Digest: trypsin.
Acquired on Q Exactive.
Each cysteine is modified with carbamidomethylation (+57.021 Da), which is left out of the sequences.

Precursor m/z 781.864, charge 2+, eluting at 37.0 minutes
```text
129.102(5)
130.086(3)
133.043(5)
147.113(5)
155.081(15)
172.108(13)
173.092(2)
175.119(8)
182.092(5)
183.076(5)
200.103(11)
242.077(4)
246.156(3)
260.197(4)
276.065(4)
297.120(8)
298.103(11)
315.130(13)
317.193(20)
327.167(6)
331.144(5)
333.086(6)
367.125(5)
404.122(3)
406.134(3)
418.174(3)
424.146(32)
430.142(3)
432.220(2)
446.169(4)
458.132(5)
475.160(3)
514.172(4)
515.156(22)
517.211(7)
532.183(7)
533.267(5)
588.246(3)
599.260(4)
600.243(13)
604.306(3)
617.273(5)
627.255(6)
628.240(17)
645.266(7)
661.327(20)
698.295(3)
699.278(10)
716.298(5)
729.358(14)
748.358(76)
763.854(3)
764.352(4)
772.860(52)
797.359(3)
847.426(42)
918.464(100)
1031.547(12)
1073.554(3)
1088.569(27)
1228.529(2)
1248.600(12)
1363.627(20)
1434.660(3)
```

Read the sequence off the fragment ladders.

From precursor m/z 781.864 and charge 2+, the neutral mass comes to 1561.713 Da.

We read the y series from the C-terminus, starting from water plus a proton (19.018):
y1 175.119: +156.101 = R
y2 246.156: +71.037 = A
y3 317.193: +71.037 = A
y4 432.220: +115.027 = D
y5 533.267: +101.047 = T
y6 604.306: +71.039 = A
y7 661.327: +57.021 = G
y8 748.358: +87.031 = S
y9 847.426: +99.068 = V
y10 918.464: +71.038 = A
y11 1031.547: +113.083 = L/I
y12 1088.569: +57.022 = G
y13 1248.600: +160.031 = C(+57.02)
y14 1363.627: +115.027 = D
y15 1434.660: +71.033 = A
Difference between MH+ and the last y ion: 128.06 = Q

b series, read from the N-terminus, beginning at a proton (1.007):
b2 200.103: +199.096 = a gap that may be A + Q (this step gives no order)
b3 315.130: +115.027 = D
b4 475.160: +160.030 = C(+57.02)
b5 532.183: +57.023 = G
b6 645.266: +113.083 = L/I
b7 716.298: +71.032 = A

Result: QADCGIAVSGATDAAR, 1561.715 Da (calculated). Caveat: nothing in these steps tells L from I.

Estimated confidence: 0.99
Ions assigned: 175.12 (y1 +R) | 246.16 (y2 +A) | 317.19 (y3 +A) | 432.22 (y4 +D) | 533.27 (y5 +T) | 604.31 (y6 +A) | 661.33 (y7 +G) | 748.36 (y8 +S) | 847.43 (y9 +V) | 918.46 (y10 +A) | 1031.55 (y11 +I) | 1088.57 (y12 +G) | 1248.60 (y13 +C) | 1363.63 (y14 +D) | 1434.66 (y15 +A) | 200.10 (b2 +QA) | 315.13 (b3 +D) | 475.16 (b4 +C) | 532.18 (b5 +G) | 645.27 (b6 +I) | 716.30 (b7 +A) | 182.09 (b2-H2O) | 183.08 (b2-NH3) | 297.12 (b3-H2O) | 298.10 (b3-NH3) | 458.13 (b4-NH3) | 514.17 (b5-H2O) | 515.16 (b5-NH3) | 627.26 (b6-H2O) | 628.24 (b6-NH3) | 698.30 (b7-H2O) | 699.28 (b7-NH3) | 797.36 (b8-H2O) | 1228.53 (b13-H2O) | 172.11 (a2) | 617.27 (a6) | 772.86 (parent-H2O(2+)) | 155.08 (AT-H2O internal) | 173.09 (AT internal) | 276.07 (DC internal) | 331.14 (CGI internal) | 333.09 (DCG internal) | 404.12 (ADCG internal) | 446.17 (DCGI internal) | 133.04 (imm C(cam))